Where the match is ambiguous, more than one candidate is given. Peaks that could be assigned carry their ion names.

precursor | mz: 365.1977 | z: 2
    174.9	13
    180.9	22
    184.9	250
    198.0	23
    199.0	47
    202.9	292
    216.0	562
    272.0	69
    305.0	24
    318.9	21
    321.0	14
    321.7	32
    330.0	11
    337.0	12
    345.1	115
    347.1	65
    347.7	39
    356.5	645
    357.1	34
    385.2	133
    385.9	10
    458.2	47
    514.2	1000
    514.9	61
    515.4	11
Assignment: unidentified
Measured neutral mass: 728.381 Da

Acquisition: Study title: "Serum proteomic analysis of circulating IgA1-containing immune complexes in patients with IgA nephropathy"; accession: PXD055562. Material from Homo sapiens was analysed. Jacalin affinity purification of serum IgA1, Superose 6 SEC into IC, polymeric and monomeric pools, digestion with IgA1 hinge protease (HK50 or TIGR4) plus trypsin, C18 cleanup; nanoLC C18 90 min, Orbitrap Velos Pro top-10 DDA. Recorded for this sample: material: blood serum; extract: monomeric IgA1 fraction. The proteins underwent trypsin digestion. The experiment used LTQ Orbitrap Velos as its mass spectrometer. Fragments were measured at unit resolution, so match them within 0.5 m/z.